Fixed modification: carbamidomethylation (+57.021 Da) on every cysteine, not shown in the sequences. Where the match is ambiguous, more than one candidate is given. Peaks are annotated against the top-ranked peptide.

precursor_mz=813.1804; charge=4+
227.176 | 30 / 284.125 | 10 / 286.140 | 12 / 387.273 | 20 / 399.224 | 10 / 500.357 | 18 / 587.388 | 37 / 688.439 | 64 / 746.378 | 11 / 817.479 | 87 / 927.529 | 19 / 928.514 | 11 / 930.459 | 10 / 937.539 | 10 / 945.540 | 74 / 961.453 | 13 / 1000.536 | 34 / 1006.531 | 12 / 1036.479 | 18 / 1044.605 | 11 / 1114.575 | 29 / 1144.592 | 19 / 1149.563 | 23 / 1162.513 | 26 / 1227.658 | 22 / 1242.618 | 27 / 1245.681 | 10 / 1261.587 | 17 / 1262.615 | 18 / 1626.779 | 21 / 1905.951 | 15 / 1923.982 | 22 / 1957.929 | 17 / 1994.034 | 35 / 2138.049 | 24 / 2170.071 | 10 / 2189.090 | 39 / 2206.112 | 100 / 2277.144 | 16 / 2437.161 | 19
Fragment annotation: y(3) = 387.273, y(4) = 500.357, y(5) = 587.388, y(6) = 688.439, y(7) = 817.479, y(8) = 945.540, y(11) = 1245.681, y(18) = 1994.034, y(21) = 2277.144, b(2) = 227.176, b(10) = 1044.605, b(18) = 1905.951, b(21) = 2206.112, y(8)-18 = 927.529, y(8)-17 = 928.514, b(21)-17 = 2189.090, internal APD = 284.125
Candidate peptides:
1. LILTTTQTTAPDAPTNHEVSNVQETSIVIR [90%]
PTMs: none | Calculated monoisotopic mass: 3248.6888 Da | Mass error: +1.1 ppm | Cleavages seen: 13 of 29 | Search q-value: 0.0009 | Measured neutral mass: 3248.692 Da | Residues whose order the peaks leave open: L3-T9, P11-D12, A13-E18, S20-N21, V28-R30

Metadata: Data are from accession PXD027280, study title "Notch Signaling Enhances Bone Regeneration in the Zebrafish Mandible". The sample was obtained from Danio rerio. Sample details: material: regenerating mandible tissue. The protein sample was treated with trypsin for digestion. Measurements were performed with Q Exactive HF as the instrument. Fragment m/z values are singly charged equivalents where a charge could be assigned, and as recorded otherwise.